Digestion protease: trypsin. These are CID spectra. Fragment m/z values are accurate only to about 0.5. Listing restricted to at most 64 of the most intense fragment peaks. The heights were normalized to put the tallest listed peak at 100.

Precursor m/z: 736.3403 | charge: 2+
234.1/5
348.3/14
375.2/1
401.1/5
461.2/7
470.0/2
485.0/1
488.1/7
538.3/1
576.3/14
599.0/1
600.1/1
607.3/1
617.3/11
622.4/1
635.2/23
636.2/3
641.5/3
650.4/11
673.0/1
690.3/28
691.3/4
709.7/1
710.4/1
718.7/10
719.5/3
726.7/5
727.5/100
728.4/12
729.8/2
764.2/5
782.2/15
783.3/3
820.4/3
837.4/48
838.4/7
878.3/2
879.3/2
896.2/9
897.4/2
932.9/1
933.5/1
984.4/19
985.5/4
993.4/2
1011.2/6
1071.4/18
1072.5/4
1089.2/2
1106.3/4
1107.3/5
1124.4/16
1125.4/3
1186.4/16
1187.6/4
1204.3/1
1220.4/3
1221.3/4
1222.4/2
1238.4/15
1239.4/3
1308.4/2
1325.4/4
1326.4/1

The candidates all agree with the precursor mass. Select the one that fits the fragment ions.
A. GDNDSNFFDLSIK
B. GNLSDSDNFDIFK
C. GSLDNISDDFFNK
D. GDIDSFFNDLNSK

D
Tally of matched b and y ions: 4 for A, 5 for B, 4 for C and 19 for D.

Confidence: confident
Peak annotations: 727.5 parent-H2O++; 837.4 y7; 690.3 y6; 635.2 b6; 984.4 y8; 1071.4 y9; 1186.4 y10; 1124.4 b10; 1238.4 b11; 782.2 b7; 576.3 y5; 348.3 y3; 650.4 y11++; 617.3 b6-H2O; 896.2 b8; 461.2 y4; 488.1 b5; 838.4 y7 M+1; 1011.2 b9; 764.2 b7-H2O; 1107.3 b10-NH3; 401.1 b4; 234.1 y2; 1187.6 y10 M+1; 1221.3 b11-NH3; 1325.4 b12; 1072.5 y9 M+1; 691.3 y6 M+1; 1106.3 b10-H2O; 985.5 y8 M+1; 1125.4 b10 M+1; 783.3 b7 M+1; 636.2 b6 M+1; 1239.4 b11 M+1; 820.4 y7-NH3; 1220.4 b11-H2O; 878.3 b8-H2O; 897.4 b8 M+1; 1222.4 b11-NH3 M+1; 1326.4 b12 M+1